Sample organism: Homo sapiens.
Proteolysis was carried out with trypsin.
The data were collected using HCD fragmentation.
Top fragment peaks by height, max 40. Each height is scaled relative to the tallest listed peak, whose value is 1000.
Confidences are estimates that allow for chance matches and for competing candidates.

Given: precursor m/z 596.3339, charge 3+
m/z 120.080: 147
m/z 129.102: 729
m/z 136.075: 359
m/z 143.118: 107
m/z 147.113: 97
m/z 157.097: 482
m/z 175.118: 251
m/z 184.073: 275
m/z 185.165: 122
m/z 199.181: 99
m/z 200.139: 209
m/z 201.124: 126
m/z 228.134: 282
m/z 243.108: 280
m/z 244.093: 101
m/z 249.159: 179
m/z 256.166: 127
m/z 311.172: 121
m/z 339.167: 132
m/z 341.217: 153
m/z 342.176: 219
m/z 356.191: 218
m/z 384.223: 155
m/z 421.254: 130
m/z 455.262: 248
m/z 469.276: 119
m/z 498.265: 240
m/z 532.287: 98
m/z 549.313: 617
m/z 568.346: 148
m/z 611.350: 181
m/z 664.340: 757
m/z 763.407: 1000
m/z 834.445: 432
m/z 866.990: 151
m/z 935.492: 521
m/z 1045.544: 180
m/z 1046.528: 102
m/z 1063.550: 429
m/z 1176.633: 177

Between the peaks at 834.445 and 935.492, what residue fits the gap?
The gap amounts to 101.047; the matching residue is threonine (T) at residue mass 101.048.

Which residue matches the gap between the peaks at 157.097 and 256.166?
That is a gap of 99.069, so it matches valine (V) (residue mass 99.068).

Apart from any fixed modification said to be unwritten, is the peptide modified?
Yes. Modification list: carbamylation on the N-terminus.

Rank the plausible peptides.
(carb)-LVQNIIQTAVDQFVR (confidence 99%)

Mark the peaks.
175.118 y1
421.254 y3
549.313 y4
664.340 y5
763.407 y6
834.445 y7
935.492 y8
1063.550 y9
1176.633 y10
157.097 b1
256.166 b2
384.223 b3
498.265 b4
611.350 b5
1045.544 y9-H2O
1046.528 y9-NH3
129.102 a1
200.139 internal VQ-CO
228.134 internal VQ
243.108 internal QN
244.093 internal DQ
341.217 internal NII
342.176 internal VQN
356.191 internal QNI
455.262 internal VQNI
469.276 internal QNII
120.080 F immonium